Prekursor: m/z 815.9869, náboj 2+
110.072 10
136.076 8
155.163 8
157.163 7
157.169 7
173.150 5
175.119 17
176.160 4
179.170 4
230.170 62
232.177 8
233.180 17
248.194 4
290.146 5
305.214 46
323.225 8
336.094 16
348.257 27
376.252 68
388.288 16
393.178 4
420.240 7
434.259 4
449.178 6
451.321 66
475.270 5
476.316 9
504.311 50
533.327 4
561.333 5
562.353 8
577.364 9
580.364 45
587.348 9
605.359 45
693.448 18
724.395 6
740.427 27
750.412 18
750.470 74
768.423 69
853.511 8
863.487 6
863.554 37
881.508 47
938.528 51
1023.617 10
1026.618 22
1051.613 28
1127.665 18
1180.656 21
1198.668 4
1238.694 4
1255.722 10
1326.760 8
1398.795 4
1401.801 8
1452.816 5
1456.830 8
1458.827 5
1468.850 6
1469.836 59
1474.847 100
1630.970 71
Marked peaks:
750.470 → y4
1630.970 → precursor
768.423 → b4
376.252 → b1
451.321 → y1
938.528 → b6
504.311 → b2
881.508 → b5
305.214 → cleaved tag
580.364 → y2
605.359 → b3
863.554 → y5
1051.613 → b7
348.257 → a1
740.427 → a4
1026.618 → y6
1180.656 → b8
1127.665 → y7
693.448 → y3
750.412 → b4-H2O
1023.617 → a7
1255.722 → y8
476.316 → a2
577.364 → a3
587.348 → b3-H2O
853.511 → a5
562.353 → y2-H2O
136.076 → Y immonium
1238.694 → y8-NH3
393.178 → QTY internal
Suggested sequence: [TMTpro]-AQTYLGIEK[TMTpro] (firm)
Modifications: a TMTpro tag on the N-terminus and a TMTpro tag on K9 | Calculated mass: 1629.9587 Da | Explained intensity: 67% | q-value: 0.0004 | Source protein: Utrophin (UTRN, P46939) | Location: 218-226 | Organism: Homo sapiens | Measured neutral mass: 1629.959 Da | Residues whose order the peaks leave open: none

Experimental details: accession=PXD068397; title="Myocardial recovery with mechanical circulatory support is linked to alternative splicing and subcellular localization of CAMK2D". Organism: Homo sapiens. For digestion, trypsin was used. The spectra were recorded on Q Exactive HF-X. Where isotope peaks gave a fragment's charge, it was converted to its singly charged m/z.